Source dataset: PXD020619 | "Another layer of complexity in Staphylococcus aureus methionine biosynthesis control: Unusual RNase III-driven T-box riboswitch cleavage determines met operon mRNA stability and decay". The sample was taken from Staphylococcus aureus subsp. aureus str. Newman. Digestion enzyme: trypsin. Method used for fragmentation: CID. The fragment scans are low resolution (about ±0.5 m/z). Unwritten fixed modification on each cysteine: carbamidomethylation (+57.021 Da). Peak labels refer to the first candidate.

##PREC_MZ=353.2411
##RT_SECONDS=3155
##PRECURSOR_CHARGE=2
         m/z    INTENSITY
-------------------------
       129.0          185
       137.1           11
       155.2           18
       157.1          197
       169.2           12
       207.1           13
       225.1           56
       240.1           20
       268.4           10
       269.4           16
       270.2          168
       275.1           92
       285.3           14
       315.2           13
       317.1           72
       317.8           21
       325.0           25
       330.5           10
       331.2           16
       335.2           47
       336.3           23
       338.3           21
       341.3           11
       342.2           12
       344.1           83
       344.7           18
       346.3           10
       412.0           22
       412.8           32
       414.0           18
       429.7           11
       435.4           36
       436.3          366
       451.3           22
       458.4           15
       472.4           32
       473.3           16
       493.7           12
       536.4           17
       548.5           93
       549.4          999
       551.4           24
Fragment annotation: 436.3 [y4], 549.4 [y5 +L], 275.1 [y5^2], 157.1 [b2 +GV], 270.2 [b3 +L], 551.4 [b6 +PIA], 129.0 [a2], 344.1 [parent-H2O^2]
Top hit: GVLPIAK(+8) (0.95)
Chemical formula: C27[13C]6H60N6[15N]2O8 | Monoisotopic mass: 704.4676 Da | Matched intensity: 73% | Bonds covered: 3 of 6 | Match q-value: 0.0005 | Precursor neutral mass: 704.468 Da